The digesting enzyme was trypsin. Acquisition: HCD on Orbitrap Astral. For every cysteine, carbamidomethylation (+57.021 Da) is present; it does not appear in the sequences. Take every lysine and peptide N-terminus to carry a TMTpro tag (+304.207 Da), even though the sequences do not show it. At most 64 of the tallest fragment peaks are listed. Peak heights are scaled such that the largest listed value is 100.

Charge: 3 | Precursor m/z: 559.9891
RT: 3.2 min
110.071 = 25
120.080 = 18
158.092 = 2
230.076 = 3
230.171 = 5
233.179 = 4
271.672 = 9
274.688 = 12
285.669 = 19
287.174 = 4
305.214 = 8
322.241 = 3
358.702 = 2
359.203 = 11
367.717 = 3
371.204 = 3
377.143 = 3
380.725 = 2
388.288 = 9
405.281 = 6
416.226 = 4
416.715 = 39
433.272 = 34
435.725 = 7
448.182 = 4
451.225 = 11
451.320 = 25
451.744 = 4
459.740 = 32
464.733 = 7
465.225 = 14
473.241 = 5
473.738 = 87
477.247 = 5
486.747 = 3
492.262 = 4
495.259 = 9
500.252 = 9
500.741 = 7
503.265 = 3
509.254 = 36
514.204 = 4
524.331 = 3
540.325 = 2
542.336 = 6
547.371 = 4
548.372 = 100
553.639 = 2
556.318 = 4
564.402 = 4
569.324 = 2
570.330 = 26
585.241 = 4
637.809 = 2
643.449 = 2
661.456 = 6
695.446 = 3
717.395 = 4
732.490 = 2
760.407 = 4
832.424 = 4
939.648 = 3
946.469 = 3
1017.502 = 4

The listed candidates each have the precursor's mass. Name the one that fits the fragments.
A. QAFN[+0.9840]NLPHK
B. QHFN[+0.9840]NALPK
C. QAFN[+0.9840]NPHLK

B fits best. Ion matches (b and y): 2 for A, 16 for B and 3 for C.

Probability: 95%
Could also be: QHFNN[+0.9840]ALPK (5%)
Marked peaks, assuming the first:
mz,ion
110.071,Imm-H
120.080,Imm-F
230.076,internal N[+0.9840]N
274.688,y2++
285.669,b2++
305.214,tag ion
359.203,b3++
377.143,internal FN[+0.9840]N
405.281,a1
416.715,b4++
433.272,b1
448.182,internal FN[+0.9840]NA
451.320,y1
464.733,b5-H2O++
465.225,b5-NH3++
473.738,b5++
500.252,b6-H2O++
500.741,b6-NH3++
509.254,b6++
514.204,internal HFN[+0.9840]N
542.336,a2
548.372,y2
570.330,b2
643.449,y3-H2O
661.456,y3
717.395,b3
732.490,y4
832.424,b4
946.469,b5
1017.502,b6